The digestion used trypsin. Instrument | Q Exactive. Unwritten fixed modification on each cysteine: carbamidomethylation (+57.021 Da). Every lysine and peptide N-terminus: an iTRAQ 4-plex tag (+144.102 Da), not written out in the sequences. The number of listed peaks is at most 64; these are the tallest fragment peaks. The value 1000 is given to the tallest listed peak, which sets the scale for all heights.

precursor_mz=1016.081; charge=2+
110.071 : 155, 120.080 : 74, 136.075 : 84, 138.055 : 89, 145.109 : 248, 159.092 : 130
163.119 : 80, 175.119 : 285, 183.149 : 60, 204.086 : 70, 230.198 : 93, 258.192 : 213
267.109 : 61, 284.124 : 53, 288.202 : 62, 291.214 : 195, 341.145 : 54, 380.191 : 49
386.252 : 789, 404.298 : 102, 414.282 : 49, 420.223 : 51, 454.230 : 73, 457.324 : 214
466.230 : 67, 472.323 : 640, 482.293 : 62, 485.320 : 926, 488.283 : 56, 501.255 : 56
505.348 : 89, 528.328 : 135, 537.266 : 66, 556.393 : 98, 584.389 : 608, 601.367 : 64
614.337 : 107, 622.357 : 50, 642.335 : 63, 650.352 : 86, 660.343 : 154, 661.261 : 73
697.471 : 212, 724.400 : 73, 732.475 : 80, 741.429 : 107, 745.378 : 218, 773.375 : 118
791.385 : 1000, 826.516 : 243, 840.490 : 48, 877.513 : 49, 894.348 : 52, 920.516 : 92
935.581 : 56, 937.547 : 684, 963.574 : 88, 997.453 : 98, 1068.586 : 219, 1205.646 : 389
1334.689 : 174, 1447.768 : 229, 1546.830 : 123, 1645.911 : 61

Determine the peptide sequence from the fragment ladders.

The precursor ion at m/z 1016.081 carries charge 2+, so its neutral mass is 2030.147 Da.

Reading from the C-terminal end, the y series starts at water plus a proton (19.018):
y1 175.119: +156.101 = R
y2 288.202: +113.083 = L/I
y4 472.323: +184.121 = a gap that fits A + L/I (order open)
y? 741.429: +269.106 = a gap of unknown composition
y? 840.490: +99.061 = V
y? 937.547: +97.057 = P
y? 1068.586: +131.039 = M
y? 1205.646: +137.060 = H
y? 1334.689: +129.043 = E
y? 1447.768: +113.079 = L/I
y? 1546.830: +99.062 = V
y? 1645.911: +99.081 = V
MH+ exceeds the last y ion by 385.24, corresponding to a gap that fits L/I + Q, after taking off the terminal +144.10 (order open)

The b ladder begins at 1.007 (a proton) and is read from the N-terminus:
b1 258.192: +257.185 = L/I with the terminal +144.10
b2 386.252: +128.060 = Q
b3 485.320: +99.068 = V
b4 584.389: +99.069 = V
b5 697.471: +113.082 = L/I
b6 826.516: +129.045 = E
b7 963.574: +137.058 = H

Sequence with mass gaps: LQVVLEHMPV[269.106 Da][184.121 Da]LR. L is written for L/I.

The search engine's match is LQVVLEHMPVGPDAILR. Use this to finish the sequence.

GPD weighs 269.101, for the gap of 269.106.
AI weighs 184.121, for the gap of 184.121.
Calculated mass 2030.147 Da; observed 2030.147 Da.

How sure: confident
Peak assignments: 110.071 Imm-H, 145.109 tag ion, 175.119 y1, 230.198 a1, 258.192 b1, 267.109 internal EH, 284.124 internal PDA, 288.202 y2, 341.145 internal GPDA, 380.191 internal LEH, 386.252 b2, 457.324 a3, 466.230 internal PVGPD, 472.323 y4, 485.320 b3, 537.266 internal PVGPDA, 556.393 a4, 584.389 b4, 697.471 b5, 741.429 y7, 826.516 b6, 840.490 y8, 920.516 y9-NH3, 935.581 a7, 937.547 y9, 963.574 b7, 1068.586 y10, 1205.646 y11, 1334.689 y12, 1447.768 y13, 1546.830 y14, 1645.911 y15